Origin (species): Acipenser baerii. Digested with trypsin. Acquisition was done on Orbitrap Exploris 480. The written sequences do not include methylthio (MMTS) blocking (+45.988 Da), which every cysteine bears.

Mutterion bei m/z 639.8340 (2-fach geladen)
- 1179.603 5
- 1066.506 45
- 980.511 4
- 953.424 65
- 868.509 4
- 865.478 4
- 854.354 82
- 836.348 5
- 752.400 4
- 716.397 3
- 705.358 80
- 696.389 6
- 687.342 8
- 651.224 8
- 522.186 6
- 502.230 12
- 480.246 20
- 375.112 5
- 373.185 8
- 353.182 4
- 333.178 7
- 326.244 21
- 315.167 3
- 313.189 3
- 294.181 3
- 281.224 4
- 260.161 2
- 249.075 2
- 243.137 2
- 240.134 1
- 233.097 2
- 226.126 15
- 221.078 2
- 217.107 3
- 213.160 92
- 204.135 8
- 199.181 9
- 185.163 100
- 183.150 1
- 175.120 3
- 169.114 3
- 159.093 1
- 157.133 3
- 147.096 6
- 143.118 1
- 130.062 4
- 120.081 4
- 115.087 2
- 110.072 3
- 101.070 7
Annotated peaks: [(101.070, "imm. Q"), (120.081, "imm. F"), (185.163, "a2"), (204.135, "y2"), (213.160, "b2"), (221.078, "int(VC-CO)"), (249.075, "int(VC)"), (315.167, "y3-H2O"), (326.244, "b3"), (333.178, "y3"), (353.182, "y6^2"), (373.185, "int(PQF)"), (480.246, "y4"), (502.230, "int(PQFE)"), (522.186, "int(CPQF)"), (687.342, "y6-H2O"), (705.358, "y6"), (836.348, "y7-H2O"), (854.354, "y7"), (953.424, "y8"), (1066.506, "y9")]
Best candidate: VIIVCPQFEGK
Posterior probability: 99%
Modifications: only the fixed ones | Elemental formula: C58H95N13O15S2 | Monoisotopic mass: 1277.6512 Da | Matched intensity: 84% | Backbone bonds with an ion: 7 of 10 | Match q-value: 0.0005 | Protein: BolA-like protein 2 (Bola2, A0AAD8FRR4) | Position in protein: 37-47 | Measured neutral mass: 1277.653 Da